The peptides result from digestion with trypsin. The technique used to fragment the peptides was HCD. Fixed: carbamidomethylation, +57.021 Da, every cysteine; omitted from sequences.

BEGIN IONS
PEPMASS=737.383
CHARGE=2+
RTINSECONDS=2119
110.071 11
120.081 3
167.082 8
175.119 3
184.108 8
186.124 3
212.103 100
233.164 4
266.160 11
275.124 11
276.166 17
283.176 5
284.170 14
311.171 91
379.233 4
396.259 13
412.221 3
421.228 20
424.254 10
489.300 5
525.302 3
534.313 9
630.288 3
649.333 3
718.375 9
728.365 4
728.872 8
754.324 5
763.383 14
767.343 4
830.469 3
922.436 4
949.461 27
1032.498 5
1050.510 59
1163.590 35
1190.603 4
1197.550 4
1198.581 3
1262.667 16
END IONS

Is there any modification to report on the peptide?
No modifications to list.

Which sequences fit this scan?
PNVITWNDIHHK
Probability correct: 99%

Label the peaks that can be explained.
| m/z | ion |
|---|---|
| 110.071 | imm. H |
| 184.108 | a2 |
| 212.103 | b2 |
| 266.160 | y2-H2O |
| 275.124 | int(HH) |
| 283.176 | a3 |
| 284.170 | y2 |
| 311.171 | b3 |
| 396.259 | a4 |
| 421.228 | y3 |
| 424.254 | b4 |
| 525.302 | b5 |
| 534.313 | y4 |
| 649.333 | y5 |
| 728.872 | parent-NH3++ |
| 763.383 | y6 |
| 922.436 | b8-H2O |
| 949.461 | y7 |
| 1032.498 | y8-H2O |
| 1050.510 | y8 |
| 1163.590 | y9 |
| 1190.603 | b10 |
| 1262.667 | y10 |

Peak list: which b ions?
b2, b3, b4, b5 and b10.

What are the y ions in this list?
y2, y3, y4, y5, y6, y7, y8, y9 and y10.